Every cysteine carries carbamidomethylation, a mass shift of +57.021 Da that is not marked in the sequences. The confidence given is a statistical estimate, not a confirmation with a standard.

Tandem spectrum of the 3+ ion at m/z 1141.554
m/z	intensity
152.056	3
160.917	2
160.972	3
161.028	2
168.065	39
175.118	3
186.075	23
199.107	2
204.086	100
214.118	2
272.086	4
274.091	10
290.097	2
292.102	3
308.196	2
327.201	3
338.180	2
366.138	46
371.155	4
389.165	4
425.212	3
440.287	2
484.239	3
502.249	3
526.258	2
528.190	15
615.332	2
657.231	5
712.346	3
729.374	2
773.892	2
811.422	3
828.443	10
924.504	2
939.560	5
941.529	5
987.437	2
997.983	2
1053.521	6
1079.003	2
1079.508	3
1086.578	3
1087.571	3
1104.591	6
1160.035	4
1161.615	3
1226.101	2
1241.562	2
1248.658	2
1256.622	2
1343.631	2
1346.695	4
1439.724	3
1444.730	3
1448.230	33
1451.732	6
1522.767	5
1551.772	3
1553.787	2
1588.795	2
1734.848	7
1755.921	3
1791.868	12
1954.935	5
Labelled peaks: [(168.065, "ox HexNAc-2H2O"), (175.118, "y1"), (186.075, "ox HexNAc-H2O"), (199.107, "internal-PT"), (204.086, "ox HexNAc"), (214.118, "internal-NV"), (272.086, "b3-H2O"), (290.097, "b3"), (327.201, "internal-LNV"), (338.180, "y2"), (366.138, "ox HexHexNAc"), (371.155, "b4-H2O"), (389.165, "b4"), (425.212, "y3"), (440.287, "internal-VILN"), (484.239, "b5-H2O"), (502.249, "b5"), (526.258, "y4"), (528.190, "ox Hex2HexNAc"), (615.332, "b6"), (712.346, "b7-NH3"), (729.374, "b7"), (811.422, "b8-NH3"), (828.443, "b8"), (924.504, "b9-NH3"), (941.529, "b9"), (1086.578, "b10-H2O"), (1087.571, "b10-NH3"), (1104.591, "b10"), (1161.615, "b11"), (1248.658, "y11"), (1346.695, "Y0(2+)"), (1444.730, "b14"), (1448.230, "Y1(2+)"), (1588.795, "y15"), (1734.848, "y16-NH3"), (1755.921, "b17")]
Sequences that fit:
  SDSVILNVLYGPDAPTISPLNTSYR, glycosylated (about 730 Da of glycan, composition uncertain) | probable, 90%

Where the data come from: The digesting enzyme was trypsin. Ions fragmented via HCD.